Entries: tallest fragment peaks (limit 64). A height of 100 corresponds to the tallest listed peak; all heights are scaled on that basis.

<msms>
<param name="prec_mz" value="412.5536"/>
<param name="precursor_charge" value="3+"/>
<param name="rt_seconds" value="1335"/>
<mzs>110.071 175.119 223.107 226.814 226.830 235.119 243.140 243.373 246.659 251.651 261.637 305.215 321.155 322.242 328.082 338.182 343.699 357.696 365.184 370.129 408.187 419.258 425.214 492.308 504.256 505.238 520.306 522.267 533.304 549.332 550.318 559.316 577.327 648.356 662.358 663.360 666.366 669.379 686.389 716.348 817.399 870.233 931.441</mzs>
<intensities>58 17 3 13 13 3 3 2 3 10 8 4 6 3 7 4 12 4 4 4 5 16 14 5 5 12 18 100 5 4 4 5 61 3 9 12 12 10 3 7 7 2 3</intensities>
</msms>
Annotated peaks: {"y1": 175.119, "y2": 338.182, "y3": 425.214, "y4": 522.267, "y4++": 261.637, "y6": 716.348, "y7": 817.399, "b1": 419.258, "b2": 520.306, "b3": 577.327, "b4++": 357.696, "y2-NH3": 321.155, "y3-NH3": 408.187, "y4-H2O": 504.256, "y4-NH3": 505.238, "b3-H2O": 559.316, "a2": 492.308, "a3": 549.332, "int HP": 235.119, "H immonium": 110.071, "cleaved tag": 305.215}
First choice: [+304.2071]-NTGHPSYR, high, 99%
Modified residues: a TMTpro tag on the N-terminus | Elemental formula: C47[13C]7H83N15[15N]2O16 | Monoisotopic mass: 1234.6379 Da | Share of listed intensity explained: 72% | Cleavages seen: 7 of 7 | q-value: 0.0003 | Protein's organism: Bdellovibrio bacteriovorus | Precursor neutral mass: 1234.639 Da | Stretches of unproven order: none

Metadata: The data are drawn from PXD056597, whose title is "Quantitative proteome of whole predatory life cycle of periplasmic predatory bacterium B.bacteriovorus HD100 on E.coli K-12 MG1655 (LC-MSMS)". Source species: Bdellovibrio bacteriovorus HD100. Conditions of this sample: strain: HD100 and K-12 MG1655; material: cell pellet; genotype: wild type; medium: Ca/HEPES buffer. The sample was digested using trypsin. The instrument was Orbitrap Fusion Lumos.